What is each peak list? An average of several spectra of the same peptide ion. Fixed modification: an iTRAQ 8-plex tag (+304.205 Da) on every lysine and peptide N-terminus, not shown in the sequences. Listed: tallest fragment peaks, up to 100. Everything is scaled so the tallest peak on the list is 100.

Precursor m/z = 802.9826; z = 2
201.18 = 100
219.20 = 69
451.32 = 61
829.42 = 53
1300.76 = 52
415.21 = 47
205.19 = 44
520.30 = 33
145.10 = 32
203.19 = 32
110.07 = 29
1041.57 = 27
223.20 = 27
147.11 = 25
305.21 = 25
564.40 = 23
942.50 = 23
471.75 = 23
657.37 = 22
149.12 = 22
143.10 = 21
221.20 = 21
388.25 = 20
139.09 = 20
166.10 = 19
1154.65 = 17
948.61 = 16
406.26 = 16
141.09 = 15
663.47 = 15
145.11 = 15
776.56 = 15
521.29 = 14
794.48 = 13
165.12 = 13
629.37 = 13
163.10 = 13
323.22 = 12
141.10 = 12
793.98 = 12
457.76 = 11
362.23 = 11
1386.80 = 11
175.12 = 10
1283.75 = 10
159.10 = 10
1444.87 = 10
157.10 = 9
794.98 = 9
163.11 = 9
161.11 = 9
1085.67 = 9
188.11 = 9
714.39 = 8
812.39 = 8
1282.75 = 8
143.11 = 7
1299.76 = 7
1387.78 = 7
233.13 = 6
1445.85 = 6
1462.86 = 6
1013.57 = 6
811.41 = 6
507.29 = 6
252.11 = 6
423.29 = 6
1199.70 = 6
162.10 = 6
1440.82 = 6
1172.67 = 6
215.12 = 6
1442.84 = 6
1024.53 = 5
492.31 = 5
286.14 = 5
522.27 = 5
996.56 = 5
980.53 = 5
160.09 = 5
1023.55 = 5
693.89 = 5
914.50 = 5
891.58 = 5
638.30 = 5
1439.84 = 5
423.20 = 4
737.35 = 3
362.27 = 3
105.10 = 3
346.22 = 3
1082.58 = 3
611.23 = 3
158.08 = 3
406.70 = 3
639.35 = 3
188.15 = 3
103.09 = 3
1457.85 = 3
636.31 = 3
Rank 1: TNHGDIVIK, 0.99
Formula: C57[13C]14H121N19[15N]2O20
Bond coverage: 8 of 8
Taxon: Escherichia coli
Matched peaks: y1+ 451.32, b5+ 829.42, b5++ 415.21, b2+ 520.30, Imm-H 110.07, b7+ 1041.57, intact tag 305.21, y2+ 564.40, b6+ 942.50, b6++ 471.75, b3+ 657.37, b8+ 1154.65, y6+ 948.61, b1+ 406.26, y3+ 663.47, y4+ 776.56, b7++ 521.29, parent-H2O++ M+1 794.48, a3+ 629.37, parent-H2O++ 793.98, parent-H2O++ M+2 794.98, y7+ 1085.67, b4+ 714.39, b5-NH3+ 812.39, a7+ 1013.57, b5-H2O+ 811.41, y8+ 1199.70, b7-NH3+ 1024.53, a2+ 492.31, int. GDI 286.14, b7-H2O+ 1023.55, a6+ 914.50, y5+ 891.58, int. HGDI 423.20, b5-NH3++ 406.70, b3-H2O+ 639.35

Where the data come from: This one is from Escherichia coli. MS2 fragmentation method: HCD.